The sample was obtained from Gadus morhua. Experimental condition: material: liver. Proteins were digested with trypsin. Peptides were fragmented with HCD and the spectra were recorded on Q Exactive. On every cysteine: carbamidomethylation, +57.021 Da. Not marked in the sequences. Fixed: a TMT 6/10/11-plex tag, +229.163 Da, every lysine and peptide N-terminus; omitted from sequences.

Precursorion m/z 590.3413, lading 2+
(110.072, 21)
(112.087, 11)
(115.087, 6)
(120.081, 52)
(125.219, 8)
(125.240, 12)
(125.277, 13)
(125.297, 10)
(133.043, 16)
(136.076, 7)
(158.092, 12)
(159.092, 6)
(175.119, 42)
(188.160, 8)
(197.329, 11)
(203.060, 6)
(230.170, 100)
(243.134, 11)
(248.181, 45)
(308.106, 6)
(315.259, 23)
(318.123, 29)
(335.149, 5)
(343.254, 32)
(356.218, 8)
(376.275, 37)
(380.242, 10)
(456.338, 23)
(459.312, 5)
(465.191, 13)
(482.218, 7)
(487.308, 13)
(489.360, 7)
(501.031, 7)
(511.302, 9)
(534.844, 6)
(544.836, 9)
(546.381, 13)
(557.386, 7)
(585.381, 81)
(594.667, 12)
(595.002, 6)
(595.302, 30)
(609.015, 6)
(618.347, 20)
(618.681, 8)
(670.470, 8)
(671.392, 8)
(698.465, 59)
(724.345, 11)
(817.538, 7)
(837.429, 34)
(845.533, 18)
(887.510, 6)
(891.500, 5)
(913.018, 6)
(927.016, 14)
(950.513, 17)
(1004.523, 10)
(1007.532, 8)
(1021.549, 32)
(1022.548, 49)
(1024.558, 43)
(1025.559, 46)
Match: LLELFCR
Estimated probability: 0.99
Mods: only the fixed ones
Elemental formula: C51[13C]4H91N12[15N]O13S
Monoisotopic mass: 1178.6685 Da
Precursor error: -0.3 ppm
Explained peaks: y1 = 175.119 | y2 = 335.149 | y3 = 482.218 | y4 = 595.302 | y5 = 724.345 | y6 = 837.429 | b1 = 343.254 | b2 = 456.338 | b3 = 585.381 | b4 = 698.465 | b5 = 845.533 | y1-NH3 = 158.092 | y2-NH3 = 318.123 | y3-NH3 = 465.191 | a1 = 315.259 | a3 = 557.386 | a4 = 670.470 | a5 = 817.538 | internal LEL = 356.218 | imm. R-NH3 = 112.087 | imm. F = 120.081 | imm. C(cam) = 133.043 | tag ion = 230.170